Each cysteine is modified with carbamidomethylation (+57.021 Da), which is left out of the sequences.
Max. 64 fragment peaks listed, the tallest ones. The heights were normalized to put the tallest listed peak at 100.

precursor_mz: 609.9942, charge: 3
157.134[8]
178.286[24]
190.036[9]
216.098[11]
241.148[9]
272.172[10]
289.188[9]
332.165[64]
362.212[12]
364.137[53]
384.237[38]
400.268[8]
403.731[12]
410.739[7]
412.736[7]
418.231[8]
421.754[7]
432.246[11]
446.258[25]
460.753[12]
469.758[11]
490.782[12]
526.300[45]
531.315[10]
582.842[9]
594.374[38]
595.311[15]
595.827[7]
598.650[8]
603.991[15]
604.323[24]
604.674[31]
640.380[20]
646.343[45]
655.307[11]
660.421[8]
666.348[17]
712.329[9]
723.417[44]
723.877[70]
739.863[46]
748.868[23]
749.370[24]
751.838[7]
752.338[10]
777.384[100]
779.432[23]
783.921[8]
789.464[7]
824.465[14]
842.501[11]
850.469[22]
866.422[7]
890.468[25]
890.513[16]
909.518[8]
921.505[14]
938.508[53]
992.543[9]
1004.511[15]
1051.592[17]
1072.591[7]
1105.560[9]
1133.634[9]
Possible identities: {"RNLPIETNIMDLEAAK": "99%"}
Molecular formula: C78H134N22O26S | Explained intensity: 46% | Species: Escherichia coli | Residues whose order the peaks leave open: R1-L3, A14-K16
What each peak is:
777.384: y7
938.508: b8
646.343: y6
526.300: b9^2+
723.417: b6
594.374: b5
384.237: b3
890.468: y8
604.323: p-NH3^3+
1051.592: b9
1004.511: y9
603.991: p-H2O^3+
824.465: b7
403.731: b7-H2O^2+
460.753: b8-H2O^2+
362.212: b6^2+
469.758: b8^2+
216.098: internal TN
531.315: y5
1105.560: y10
241.148: b4^2+
289.188: y3
418.231: y4
412.736: b7^2+

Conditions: In terms of species, the sample is from Escherichia coli. Sample details: fraction: peptide SEC fraction 9. Digested with trypsin. Note that the data were acquired on Orbitrap Fusion Lumos with HCD fragmentation.